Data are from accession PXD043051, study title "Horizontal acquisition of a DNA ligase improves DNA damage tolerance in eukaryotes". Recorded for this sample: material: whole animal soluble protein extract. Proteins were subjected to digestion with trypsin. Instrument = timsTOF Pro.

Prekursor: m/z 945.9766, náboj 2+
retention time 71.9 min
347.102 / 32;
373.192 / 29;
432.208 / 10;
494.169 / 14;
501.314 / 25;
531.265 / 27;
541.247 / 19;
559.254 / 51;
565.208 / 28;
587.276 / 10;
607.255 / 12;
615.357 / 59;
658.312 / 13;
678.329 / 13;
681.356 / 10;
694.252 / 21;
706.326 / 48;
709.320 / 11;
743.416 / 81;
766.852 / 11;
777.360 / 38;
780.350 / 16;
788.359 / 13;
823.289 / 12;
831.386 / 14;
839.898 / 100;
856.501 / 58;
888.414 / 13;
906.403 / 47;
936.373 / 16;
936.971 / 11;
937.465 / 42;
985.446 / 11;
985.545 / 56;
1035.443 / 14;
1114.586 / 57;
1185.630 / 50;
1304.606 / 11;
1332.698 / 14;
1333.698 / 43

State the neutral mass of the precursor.
Neutral mass: 1889.939 Da; formula: (m/z − 1.00728) × 2.

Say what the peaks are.
y6 (743.416), y5 (615.357), y7 (856.501), y9 (1114.586), y8 (985.545), y10 (1185.630), b5 (706.326), b7 (906.403), parent-17^2+ (937.465), b6 (777.360), y4 (501.314), b4-18 (541.247), b8 (1035.443), y11 (1332.698), b7-18 (888.414), parent-18^2+ (936.971)

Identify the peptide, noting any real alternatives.
IC[Carbamidomethyl]REFAEELQNNLVR
Posterior probability: 99%